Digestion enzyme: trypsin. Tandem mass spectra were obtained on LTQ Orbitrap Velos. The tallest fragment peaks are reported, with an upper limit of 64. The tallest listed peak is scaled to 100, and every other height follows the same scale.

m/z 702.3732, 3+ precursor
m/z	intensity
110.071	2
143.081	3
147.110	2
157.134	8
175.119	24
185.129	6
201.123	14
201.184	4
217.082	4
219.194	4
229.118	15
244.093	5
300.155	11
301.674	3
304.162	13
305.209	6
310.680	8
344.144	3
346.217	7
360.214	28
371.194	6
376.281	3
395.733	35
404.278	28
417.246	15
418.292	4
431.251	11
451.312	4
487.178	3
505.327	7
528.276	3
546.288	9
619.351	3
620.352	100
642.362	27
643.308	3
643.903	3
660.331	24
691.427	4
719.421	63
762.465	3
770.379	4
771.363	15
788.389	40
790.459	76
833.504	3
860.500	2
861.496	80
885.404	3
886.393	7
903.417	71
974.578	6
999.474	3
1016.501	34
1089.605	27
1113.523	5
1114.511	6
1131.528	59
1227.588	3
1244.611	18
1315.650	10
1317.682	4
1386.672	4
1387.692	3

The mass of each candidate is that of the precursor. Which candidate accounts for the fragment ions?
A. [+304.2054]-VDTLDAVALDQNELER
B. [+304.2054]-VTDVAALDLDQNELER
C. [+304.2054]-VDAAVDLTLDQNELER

B, peptide [+304.2054]-VTDVAALDLDQNELER.

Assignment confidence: very high
Matched peaks: b3 at 620.35, b6 at 861.50, b5 at 790.46, y7 at 903.42, b4 at 719.42, y9 at 1131.53, y6 at 788.39, y8 at 1016.50, b1 at 404.28, b8 at 1089.61, y5 at 660.33, y1 at 175.12, y10 at 1244.61, int(LD) at 229.12, y6-NH3 at 771.36, y3 at 417.25, int(LD-CO) at 201.12, y2 at 304.16, int(ALD) at 300.16, y11 at 1315.65, y4 at 546.29, int(AL-CO) at 157.13, y7-NH3 at 886.39, b2 at 505.33, int(AL) at 185.13, y9-NH3 at 1114.51, int(AALD) at 371.19, b7 at 974.58, int(DQ) at 244.09, y9-H2O at 1113.52, a4 at 691.43, y6-H2O at 770.38, y12 at 1386.67, int(TD) at 217.08, a6 at 833.50, int(AA) at 143.08, y10-NH3 at 1227.59, y7-H2O at 885.40, int(DLD) at 344.14, y4-H2O at 528.28, a1 at 376.28, y5-NH3 at 643.31, y8-NH3 at 999.47, a5 at 762.47, int(DQNE) at 487.18